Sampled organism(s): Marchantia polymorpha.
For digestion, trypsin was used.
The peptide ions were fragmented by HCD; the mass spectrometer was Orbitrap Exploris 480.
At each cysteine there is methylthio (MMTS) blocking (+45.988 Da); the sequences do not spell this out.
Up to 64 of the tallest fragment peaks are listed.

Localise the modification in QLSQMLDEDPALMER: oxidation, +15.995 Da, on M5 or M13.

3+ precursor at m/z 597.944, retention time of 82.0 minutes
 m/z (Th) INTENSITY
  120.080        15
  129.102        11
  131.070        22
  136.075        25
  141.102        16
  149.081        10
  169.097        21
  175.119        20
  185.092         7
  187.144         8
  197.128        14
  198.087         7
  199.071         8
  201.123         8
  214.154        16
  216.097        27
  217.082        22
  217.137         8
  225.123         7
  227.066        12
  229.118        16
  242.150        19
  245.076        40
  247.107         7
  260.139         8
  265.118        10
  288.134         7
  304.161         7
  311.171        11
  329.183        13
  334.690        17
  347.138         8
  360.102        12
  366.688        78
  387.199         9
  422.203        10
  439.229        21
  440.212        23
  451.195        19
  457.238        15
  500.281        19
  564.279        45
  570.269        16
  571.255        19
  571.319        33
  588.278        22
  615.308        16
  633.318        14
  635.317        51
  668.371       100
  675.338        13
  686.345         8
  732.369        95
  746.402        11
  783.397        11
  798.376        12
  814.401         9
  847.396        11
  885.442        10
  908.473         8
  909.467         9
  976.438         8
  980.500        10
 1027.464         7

Result: site M13, QLSQMLDEDPALM(+15.99)ER. The site that agrees with y(6)(2+) at 366.688, y(5) at 635.317 and y(6) at 732.369 is M13 and not M5.

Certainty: 99%
Explained peaks: 175.12 = y(1) +R | 304.16 = y(2) +E | 451.20 = y(3) +M(+15.99) | 564.28 = y(4) +L | 635.32 = y(5) +A | 732.37 = y(6) +P | 366.69 = y(6)(2+) | 847.40 = y(7) +D | 976.44 = y(8) +E | 242.15 = b(2) +QL | 329.18 = b(3) +S | 457.24 = b(4) +Q | 588.28 = b(5) +M | 387.20 = y(3)-CH4SO | 500.28 = y(4)-CH4SO | 571.32 = y(5)-CH4SO | 668.37 = y(6)-CH4SO | 334.69 = y(6)-CH4SO(2+) | 783.40 = y(7)-CH4SO | 1027.46 = y(9)-CH4SO | 225.12 = b(2)-NH3 | 311.17 = b(3)-H2O | 439.23 = b(4)-H2O | 440.21 = b(4)-NH3 | 570.27 = b(5)-H2O | 571.26 = b(5)-NH3 | 798.38 = b(7)-H2O | 214.15 = a(2) | 141.10 = internal-PA-CO | 169.10 = internal-PA | 198.09 = internal-SQ-H2O | 201.12 = internal-LS | 216.10 = internal-SQ | 217.08 = internal-DE-CO | 227.07 = internal-DE-H2O | 229.12 = internal-LD | 245.08 = internal-DE | 347.14 = internal-SQM | 360.10 = internal-DED
Looks chimeric with: RVETEAQAYLESEIR (3+, m/z 598.64): 615.31 = b(5) | 633.32 = y(5) | 686.35 = b(6) | 746.40 = y(6) | 814.40 = b(7) | 885.44 = b(8) | 909.47 = y(7) | 980.50 = y(8)